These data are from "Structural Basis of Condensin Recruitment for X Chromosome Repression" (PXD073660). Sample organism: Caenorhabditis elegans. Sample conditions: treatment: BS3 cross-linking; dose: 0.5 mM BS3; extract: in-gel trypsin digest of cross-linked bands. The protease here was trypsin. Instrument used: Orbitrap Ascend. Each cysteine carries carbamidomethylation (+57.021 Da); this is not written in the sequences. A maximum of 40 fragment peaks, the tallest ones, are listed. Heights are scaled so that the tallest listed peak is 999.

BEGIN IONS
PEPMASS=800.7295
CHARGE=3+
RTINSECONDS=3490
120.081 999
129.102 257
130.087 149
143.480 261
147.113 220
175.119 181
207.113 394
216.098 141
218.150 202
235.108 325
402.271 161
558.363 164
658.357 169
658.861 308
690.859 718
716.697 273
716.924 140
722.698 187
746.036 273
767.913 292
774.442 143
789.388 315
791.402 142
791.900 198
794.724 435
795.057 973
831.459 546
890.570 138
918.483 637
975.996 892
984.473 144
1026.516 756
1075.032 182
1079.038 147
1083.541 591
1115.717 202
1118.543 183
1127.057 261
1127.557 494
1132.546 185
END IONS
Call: no confident match
Precursor neutral mass: 2399.167 Da